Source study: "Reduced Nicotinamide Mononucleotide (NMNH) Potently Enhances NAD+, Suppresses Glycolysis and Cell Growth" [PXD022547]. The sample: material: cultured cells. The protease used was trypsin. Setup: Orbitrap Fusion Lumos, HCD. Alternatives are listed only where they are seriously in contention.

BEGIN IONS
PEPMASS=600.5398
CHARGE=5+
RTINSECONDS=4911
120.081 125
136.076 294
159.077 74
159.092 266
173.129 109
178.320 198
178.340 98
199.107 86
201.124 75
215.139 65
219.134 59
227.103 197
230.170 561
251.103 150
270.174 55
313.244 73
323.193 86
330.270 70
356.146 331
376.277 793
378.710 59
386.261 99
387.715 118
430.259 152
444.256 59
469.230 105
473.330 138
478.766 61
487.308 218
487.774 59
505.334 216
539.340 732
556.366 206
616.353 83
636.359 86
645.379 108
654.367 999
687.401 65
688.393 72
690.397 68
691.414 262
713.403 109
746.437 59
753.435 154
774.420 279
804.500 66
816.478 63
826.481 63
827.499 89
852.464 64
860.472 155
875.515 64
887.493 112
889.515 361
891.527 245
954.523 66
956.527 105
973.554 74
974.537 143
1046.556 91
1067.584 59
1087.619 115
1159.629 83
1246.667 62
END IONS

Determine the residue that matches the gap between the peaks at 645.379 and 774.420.
The observed gap, 129.041, agrees with the residue mass of glutamate (E), 129.043.

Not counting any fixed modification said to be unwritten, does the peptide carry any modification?
Yes, the peptide carries a TMT 6/10/11-plex tag on K4, a TMT 6/10/11-plex tag on K11 and a TMT 6/10/11-plex tag on K19.

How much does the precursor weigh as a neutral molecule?
2997.663 Da, where the mass equals 5 times (m/z − 1.00728).

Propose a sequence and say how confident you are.
SAEK[TMT6plex]EISLWFK[TMT6plex]PEELVDYK[TMT6plex]
Chance of being right: 0.99

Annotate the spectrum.
120.08	Imm-F
136.08	Imm-Y
159.08	b2
159.09	Imm-W
173.13	internal IS-CO
199.11	internal PE-CO
201.12	internal IS
227.10	internal PE
230.17	whole tag
270.17	y2^2+
323.19	b4^2+
356.15	internal PEE
376.28	y1
378.71	b5-H2O^2+
387.72	b5^2+
444.26	b6^2+
469.23	internal PEEL
478.77	b7-H2O^2+
487.31	internal EK[TMT6plex]
487.77	b7^2+
505.33	internal FK[TMT6plex]
539.34	y2
616.35	internal EK[TMT6plex]E
636.36	y3-H2O
645.38	b4
654.37	y3
691.41	internal WFK[TMT6plex]
713.40	internal K[TMT6plex]PEE
753.44	y4
774.42	b5
804.50	internal LWFK[TMT6plex]
889.52	b11^2+
956.53	y11^2+
974.54	b7
1087.62	b8

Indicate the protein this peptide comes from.
Nucleoside diphosphate kinase B (NME2, P22392), residues 125 to 143.

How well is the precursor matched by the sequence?
Calc. m/z 600.5407, error -1.5 ppm.

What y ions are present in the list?
y1, y2, y3, y4 and y11.